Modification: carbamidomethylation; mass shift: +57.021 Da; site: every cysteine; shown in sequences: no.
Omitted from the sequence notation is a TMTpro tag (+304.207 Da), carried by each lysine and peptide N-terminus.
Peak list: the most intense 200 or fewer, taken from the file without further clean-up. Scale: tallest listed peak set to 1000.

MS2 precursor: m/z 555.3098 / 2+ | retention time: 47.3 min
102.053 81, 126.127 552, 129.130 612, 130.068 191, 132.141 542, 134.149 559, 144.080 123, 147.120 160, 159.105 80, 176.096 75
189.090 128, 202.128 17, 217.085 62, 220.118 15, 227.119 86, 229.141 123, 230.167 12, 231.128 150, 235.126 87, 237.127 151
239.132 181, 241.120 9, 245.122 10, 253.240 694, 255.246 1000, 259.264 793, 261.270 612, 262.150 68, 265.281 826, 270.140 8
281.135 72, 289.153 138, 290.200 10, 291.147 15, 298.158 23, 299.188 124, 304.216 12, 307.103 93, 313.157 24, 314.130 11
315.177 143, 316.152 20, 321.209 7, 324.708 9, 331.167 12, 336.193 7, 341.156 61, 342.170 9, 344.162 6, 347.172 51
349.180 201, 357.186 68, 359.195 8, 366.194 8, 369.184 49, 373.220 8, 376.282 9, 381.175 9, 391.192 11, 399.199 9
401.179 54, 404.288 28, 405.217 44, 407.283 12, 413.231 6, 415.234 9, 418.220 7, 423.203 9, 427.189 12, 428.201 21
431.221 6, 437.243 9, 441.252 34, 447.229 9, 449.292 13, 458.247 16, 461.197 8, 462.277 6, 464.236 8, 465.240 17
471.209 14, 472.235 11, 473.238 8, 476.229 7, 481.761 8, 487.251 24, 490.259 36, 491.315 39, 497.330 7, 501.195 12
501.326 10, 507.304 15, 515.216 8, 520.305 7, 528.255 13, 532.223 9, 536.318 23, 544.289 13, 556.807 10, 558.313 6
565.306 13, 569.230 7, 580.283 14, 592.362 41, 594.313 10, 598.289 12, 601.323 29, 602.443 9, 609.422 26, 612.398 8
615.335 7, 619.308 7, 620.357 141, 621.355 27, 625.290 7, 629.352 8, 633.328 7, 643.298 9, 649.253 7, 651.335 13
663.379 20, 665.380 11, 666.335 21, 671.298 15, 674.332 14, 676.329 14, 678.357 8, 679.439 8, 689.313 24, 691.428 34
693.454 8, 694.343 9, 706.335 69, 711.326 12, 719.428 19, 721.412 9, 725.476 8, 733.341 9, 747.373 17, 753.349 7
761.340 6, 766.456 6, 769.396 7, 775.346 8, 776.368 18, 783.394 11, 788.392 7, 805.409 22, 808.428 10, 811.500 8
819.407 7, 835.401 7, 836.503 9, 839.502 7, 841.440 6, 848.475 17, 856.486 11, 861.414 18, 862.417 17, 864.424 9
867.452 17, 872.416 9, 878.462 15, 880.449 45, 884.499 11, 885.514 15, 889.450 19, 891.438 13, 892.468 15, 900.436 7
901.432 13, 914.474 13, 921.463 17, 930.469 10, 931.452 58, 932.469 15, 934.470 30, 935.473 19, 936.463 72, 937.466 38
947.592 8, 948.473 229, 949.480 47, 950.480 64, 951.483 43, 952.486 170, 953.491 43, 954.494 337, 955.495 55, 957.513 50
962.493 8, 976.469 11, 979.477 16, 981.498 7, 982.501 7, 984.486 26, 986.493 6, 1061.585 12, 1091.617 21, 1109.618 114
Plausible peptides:
  VSEVESR | 90%
Molecular formula: C40[13C]7H81N11[15N]2O17
Theoretical neutral mass: 1108.6049 Da
Matched intensity: 24%
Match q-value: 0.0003
Peak labels: 129.13: reporter; 134.15: reporter; 126.13: reporter; 132.14: reporter; 620.36: b3+; 1109.62: precursor+; 706.34: y6+; 262.15: y2+; 592.36: a3+; 491.32: b2+; 490.26: y4+; 691.43: a4+; 404.29: b1+; 621.36: b3+ isotope; 689.31: y6-NH3+; 719.43: b4+; 848.48: b5+; 391.19: y3+; 245.12: y2-NH3+; 376.28: a1+; 619.31: y5+

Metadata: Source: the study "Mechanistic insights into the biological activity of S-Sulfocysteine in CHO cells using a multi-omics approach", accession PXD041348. Species of origin: Cricetulus griseus. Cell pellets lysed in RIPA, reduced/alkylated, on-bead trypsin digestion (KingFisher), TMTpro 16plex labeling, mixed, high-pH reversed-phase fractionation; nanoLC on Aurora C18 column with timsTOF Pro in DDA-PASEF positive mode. Sample details: run type: fraction series; strain: CHO-K1 GS; material: cells; extract: tryptic peptides, high pH reversed-phase fraction; fraction: fraction 1. Digested with trypsin. The instrument was timsTOF Pro.